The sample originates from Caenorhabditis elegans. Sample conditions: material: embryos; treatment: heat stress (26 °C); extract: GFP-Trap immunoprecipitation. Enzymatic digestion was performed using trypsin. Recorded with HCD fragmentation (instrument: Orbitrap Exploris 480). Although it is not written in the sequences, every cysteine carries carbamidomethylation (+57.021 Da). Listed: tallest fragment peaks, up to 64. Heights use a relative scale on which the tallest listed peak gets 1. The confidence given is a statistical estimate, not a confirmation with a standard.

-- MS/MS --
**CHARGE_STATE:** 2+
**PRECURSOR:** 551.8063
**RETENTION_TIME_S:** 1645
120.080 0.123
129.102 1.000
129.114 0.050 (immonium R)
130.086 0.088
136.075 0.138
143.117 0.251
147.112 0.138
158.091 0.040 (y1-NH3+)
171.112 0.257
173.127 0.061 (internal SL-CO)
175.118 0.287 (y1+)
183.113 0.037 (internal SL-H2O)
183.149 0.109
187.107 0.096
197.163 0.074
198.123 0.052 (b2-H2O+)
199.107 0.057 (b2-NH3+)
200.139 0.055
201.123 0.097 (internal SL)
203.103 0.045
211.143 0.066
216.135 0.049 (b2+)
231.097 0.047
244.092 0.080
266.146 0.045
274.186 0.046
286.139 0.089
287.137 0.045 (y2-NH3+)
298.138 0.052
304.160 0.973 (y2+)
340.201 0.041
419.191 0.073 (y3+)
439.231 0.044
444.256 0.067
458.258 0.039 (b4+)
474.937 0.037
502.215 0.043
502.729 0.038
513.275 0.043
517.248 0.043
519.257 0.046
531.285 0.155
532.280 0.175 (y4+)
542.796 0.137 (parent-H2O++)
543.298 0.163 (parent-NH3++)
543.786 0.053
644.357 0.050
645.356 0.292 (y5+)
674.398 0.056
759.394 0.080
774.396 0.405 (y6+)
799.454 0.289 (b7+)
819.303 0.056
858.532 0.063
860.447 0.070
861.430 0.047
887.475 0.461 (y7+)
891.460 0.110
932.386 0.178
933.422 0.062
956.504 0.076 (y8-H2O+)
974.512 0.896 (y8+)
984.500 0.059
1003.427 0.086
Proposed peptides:
#1 KSLELLDER - firm, 99%
Mass error: -4.5 ppm